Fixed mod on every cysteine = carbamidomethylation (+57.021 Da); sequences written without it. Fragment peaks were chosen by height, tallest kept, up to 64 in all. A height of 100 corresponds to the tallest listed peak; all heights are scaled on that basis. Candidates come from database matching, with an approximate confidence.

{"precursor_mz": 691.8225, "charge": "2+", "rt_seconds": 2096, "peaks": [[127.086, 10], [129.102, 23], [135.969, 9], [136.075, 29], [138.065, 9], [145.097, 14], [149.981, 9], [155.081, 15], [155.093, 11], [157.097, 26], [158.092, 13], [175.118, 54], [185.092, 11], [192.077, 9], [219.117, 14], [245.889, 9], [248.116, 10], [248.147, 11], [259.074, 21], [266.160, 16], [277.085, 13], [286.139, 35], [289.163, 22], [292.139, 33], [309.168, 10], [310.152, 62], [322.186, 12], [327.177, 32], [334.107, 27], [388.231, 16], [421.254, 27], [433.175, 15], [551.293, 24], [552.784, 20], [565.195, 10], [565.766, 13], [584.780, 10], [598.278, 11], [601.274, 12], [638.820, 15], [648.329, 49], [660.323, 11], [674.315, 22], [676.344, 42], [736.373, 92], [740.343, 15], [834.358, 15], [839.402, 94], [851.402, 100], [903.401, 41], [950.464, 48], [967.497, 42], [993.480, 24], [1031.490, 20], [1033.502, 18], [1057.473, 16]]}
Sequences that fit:
#1 VGEM[+15.9949]VDGQYVNR (confidence 99%)
Precursor mass error: +0.6 ppm
Backbone bonds with an ion: 9 of 11
From protein: alpha-L-rhamnosidase (GCM10007049_17510, A0A918PWG8)
Protein positions: 636-647
Protein's organism: Echinicola pacifica
Observed mass: 1381.630 Da
Residues whose order the peaks leave open: V1-G2, G7-Q8
Marked peaks: a2 (129.10) | Y immonium (136.08) | b2 (157.10) | y1-NH3 (158.09) | y1 (175.12) | b3 (286.14) | y2 (289.16) | internal-GEM[+15.9949] (334.11) | y3 (388.23) | b4 (433.18) | y4 (551.29) | y6 (736.37) | y7 (851.40) | y8 (950.46) | y9-CH4SO (1033.50)

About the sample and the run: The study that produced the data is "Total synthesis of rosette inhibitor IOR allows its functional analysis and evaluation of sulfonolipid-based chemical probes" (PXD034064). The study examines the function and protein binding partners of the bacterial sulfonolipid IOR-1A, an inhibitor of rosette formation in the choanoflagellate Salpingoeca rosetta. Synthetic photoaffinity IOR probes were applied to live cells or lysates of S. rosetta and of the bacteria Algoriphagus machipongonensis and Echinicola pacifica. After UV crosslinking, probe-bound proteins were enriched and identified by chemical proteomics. Digestion enzyme: trypsin.